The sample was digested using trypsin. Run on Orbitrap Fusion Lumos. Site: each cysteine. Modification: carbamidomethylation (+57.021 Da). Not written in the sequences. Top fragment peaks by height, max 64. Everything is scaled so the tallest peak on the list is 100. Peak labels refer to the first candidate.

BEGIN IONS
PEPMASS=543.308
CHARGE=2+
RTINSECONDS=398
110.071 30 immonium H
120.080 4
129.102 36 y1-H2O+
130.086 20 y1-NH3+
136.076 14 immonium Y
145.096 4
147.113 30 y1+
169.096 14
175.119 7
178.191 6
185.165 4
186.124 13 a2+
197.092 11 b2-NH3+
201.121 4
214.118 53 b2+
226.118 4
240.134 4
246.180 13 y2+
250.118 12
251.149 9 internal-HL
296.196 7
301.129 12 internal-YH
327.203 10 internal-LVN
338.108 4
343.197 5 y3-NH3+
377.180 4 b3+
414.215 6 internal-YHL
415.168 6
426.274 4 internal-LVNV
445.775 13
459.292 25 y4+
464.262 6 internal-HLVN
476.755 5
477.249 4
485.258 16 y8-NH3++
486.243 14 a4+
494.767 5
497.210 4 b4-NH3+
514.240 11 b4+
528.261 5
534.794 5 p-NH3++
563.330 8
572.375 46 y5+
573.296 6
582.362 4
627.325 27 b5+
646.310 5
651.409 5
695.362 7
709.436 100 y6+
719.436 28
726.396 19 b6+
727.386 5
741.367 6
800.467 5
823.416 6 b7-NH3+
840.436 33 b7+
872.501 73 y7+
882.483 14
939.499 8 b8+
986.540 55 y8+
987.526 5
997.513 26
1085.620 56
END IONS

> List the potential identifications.
VNYHLVNVK (0.99)

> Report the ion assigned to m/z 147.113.
Ion: y1+. m/z: 147.113. Corresponds to the last residue (K), charge 1+.

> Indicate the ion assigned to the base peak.
m/z 709.436 is assigned as y6+, that is, the last 6 residues (HLVNVK), charge 1+.

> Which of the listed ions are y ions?
y1, y2, y4, y5, y6, y7 and y8.

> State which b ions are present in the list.
b2, b3, b4, b5, b6, b7 and b8.